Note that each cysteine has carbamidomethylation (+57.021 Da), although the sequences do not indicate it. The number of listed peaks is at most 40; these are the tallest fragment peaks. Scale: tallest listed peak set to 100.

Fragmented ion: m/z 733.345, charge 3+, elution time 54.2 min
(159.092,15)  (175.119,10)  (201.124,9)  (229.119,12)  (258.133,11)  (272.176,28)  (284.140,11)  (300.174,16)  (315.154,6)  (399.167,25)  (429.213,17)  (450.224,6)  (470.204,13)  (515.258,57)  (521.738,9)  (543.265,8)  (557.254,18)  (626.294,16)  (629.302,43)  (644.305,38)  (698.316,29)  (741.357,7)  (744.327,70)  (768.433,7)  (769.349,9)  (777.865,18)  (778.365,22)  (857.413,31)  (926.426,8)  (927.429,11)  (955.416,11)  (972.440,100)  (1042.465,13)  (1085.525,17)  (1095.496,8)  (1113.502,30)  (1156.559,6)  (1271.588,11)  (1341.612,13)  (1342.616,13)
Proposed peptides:
1. WIESQPWDAIDLDNPQDR (98%)
Molecular formula: C97H140N26O33 | Protein: Signal transducer and activator of transcription 5A (STAT5A, P42229) | Protein positions: 37-54 | Precursor neutral mass: 2197.013 Da | Order not fixed by the main ion series: W1-I2, S4-Q5, P15-D17
Annotation: 159.09 imm W, 175.12 y1, 201.12 ID-28 internal, 229.12 ID internal, 258.13 y4(2+), 272.18 a2, 284.14 PW internal, 300.17 b2, 315.15 y5(2+), 399.17 PWD internal, 429.21 b3, 470.20 PWDA internal, 515.26 y4, 543.27 y9(2+), 626.29 b5-18, 629.30 y5, 644.31 b5, 698.32 PWDAID internal, 741.36 b6, 744.33 y6, 769.35 y13-17(2+), 777.87 y13(2+), 778.37 y13(2+)+i, 857.41 y7, 927.43 b7, 955.42 y8-17, 972.44 y8, 1042.47 b8, 1085.53 y9, 1095.50 b9-18, 1113.50 b9, 1156.56 y10, 1271.59 y11, 1341.61 b11, 1342.62 b11+i

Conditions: Sample from Homo sapiens. For these spectra the fragmentation method was HCD.